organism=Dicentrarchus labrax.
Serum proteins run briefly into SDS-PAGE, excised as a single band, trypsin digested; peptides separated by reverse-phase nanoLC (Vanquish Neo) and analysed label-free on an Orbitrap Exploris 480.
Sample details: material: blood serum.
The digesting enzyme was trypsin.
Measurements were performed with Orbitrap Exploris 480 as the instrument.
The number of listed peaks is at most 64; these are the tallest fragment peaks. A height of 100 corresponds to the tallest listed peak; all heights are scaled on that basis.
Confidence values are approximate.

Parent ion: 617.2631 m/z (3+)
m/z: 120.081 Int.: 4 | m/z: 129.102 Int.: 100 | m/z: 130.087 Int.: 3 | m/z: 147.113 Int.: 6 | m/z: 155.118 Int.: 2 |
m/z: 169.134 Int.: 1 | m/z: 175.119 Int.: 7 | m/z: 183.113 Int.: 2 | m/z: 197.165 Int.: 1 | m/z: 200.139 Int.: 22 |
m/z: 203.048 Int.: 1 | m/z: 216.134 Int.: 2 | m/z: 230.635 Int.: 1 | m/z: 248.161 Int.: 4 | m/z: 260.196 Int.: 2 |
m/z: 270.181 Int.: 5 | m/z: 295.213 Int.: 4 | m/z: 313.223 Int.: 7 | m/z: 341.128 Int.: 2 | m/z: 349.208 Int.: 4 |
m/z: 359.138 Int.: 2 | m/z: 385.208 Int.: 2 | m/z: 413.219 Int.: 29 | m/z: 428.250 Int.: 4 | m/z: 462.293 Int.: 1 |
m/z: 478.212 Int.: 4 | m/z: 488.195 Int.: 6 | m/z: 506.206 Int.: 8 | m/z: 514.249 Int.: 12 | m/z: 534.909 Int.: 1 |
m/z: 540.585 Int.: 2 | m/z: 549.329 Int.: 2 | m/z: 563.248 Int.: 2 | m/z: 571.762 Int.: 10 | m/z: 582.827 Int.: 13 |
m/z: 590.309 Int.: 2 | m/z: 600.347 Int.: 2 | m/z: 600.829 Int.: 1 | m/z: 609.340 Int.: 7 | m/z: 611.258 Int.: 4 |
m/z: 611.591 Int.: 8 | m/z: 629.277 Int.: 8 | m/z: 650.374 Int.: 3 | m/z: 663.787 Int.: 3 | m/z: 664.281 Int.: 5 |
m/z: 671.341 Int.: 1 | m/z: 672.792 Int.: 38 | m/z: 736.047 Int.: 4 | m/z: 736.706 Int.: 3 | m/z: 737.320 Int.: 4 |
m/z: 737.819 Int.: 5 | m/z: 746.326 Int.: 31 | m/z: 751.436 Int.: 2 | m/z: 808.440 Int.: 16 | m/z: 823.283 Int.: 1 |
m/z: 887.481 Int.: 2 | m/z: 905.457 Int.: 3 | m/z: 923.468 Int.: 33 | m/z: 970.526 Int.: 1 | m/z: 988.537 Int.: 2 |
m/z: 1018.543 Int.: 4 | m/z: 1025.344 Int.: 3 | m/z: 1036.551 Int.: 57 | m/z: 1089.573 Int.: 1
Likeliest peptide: C[Pyro-carbamidomethyl]SKFSDDSDHVERER, favoured, 70%
Ion assignments:
175.119,y1+
230.635,y3++
413.219,y6++
514.249,y8++
571.762,y9++
629.277,y10++
672.792,y11++
746.326,y12++
540.585,y13+++
359.138,b3+
506.206,b4+
1025.344,b9+
671.341,y5-NH3+
563.248,y9-NH3++
663.787,y11-H2O++
664.281,y11-NH3++
737.320,y12-H2O++
737.819,y12-NH3++
341.128,b3-H2O+
488.195,b4-H2O+
203.048,a2+
478.212,a4+
611.258,precursor-H2O+++
611.591,precursor-NH3+++
120.081,Imm-F